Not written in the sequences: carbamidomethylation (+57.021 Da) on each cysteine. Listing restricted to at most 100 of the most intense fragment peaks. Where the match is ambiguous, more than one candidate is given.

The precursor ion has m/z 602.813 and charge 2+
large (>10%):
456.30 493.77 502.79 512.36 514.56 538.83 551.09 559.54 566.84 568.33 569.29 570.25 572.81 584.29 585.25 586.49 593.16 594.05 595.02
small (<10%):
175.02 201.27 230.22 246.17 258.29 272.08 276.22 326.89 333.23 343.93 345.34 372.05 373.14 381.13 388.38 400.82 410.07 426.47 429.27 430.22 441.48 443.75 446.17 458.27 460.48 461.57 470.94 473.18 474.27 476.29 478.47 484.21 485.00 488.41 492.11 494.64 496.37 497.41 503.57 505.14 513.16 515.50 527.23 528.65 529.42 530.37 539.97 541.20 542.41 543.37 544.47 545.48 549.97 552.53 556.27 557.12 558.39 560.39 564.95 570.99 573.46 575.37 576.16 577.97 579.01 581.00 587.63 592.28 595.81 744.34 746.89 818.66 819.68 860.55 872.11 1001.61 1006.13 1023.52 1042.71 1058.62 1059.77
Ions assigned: {"246.17": "y2", "333.23": "y3", "502.79": "y9++", "272.08": "b3", "744.34": "b7", "1058.62": "b10", "558.39": "y5-H2O or y10-H2O++", "594.05": "p-H2O++", "1059.77": "b10 isotope"}
Best match: AEADKNDKSVK
Posterior probability: 99%
Mods: none | Theoretical neutral mass: 1203.6095 Da | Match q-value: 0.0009

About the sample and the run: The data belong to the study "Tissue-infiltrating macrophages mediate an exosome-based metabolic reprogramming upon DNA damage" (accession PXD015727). The sample is from Mus musculus. Conditions of this sample: run type: fraction series; material: bone marrow-derived macrophage conditioned medium; medium: serum-free medium; time: 24 hours culture; extract: SDS-PAGE gel slices, in-gel trypsin digest. Cleaved with trypsin. MS used: LTQ Orbitrap. Expect fragment mass errors of up to 0.5 m/z.